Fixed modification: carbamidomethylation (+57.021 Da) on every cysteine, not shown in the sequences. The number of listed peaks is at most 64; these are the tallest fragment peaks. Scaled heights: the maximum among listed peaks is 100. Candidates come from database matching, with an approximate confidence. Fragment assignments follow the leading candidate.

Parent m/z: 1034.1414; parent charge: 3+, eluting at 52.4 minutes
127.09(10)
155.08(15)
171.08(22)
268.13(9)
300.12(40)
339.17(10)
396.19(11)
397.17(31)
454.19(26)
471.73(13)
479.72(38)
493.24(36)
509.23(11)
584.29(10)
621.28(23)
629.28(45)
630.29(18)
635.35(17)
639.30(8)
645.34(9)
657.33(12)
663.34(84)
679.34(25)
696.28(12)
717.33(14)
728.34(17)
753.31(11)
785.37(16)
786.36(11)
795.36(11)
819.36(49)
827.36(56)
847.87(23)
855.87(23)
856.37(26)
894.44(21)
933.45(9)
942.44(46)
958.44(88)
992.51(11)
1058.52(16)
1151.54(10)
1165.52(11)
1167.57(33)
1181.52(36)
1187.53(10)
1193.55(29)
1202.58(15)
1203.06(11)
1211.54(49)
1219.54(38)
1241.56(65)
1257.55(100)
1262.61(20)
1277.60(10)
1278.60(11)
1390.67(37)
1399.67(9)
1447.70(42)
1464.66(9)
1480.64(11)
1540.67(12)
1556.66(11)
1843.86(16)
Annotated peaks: 717.33 is y7, 958.44 is y10, 479.72 is y10^2, 1257.55 is y13, 629.28 is y13^2, 1556.66 is y16, 827.36 is y17^2, 855.87 is y18^2, 1219.54 is y25^2, 663.34 is b8, 1058.52 is b12, 1262.61 is b14, 1390.67 is b15, 1447.70 is b16, 1843.86 is b20, 894.44 is y10-CH4SO, 1193.55 is y13-CH4SO, 795.36 is y17-CH4SO^2, 1187.53 is y25-CH4SO^2, 645.34 is b8-H2O, 635.35 is a8, 127.09 is int(GP-CO), 155.08 is int(GP), 171.08 is int(P[+15.9949]G), 268.13 is int(P[+15.9949]GP), 300.12 is int(P[+15.9949]GE), 339.17 is int(PGAP[+15.9949]), 396.19 is int(P[+15.9949]GPQ), 397.17 is int(PP[+15.9949]GE), 493.24 is int(P[+15.9949]GPPGA), 856.37 is y18^2 13C
Candidate: GLP[+15.9949]GPPGAP[+15.9949]GPQGFQGPP[+15.9949]GEP[+15.9949]GEP[+15.9949]GASGPM[+15.9949]GPR (25%); another sequence or form (75%)
Neutral mass: 3099.402 Da

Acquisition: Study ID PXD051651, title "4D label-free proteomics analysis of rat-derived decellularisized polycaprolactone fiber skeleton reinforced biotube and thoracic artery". The sample was taken from Rattus norvegicus. The study profiles the proteins in two decellularized rat-derived scaffolds to judge their capacity to induce vascular regeneration as vascular grafts. It compares a decellularized polycaprolactone fiber skeleton reinforced biotube with decellularized thoracic artery using label-free proteomics. Sample details: material: decellularized polycaprolactone fiber reinforced biotube. The peptides result from digestion with trypsin. Data were collected with HCD fragmentation on Orbitrap Fusion.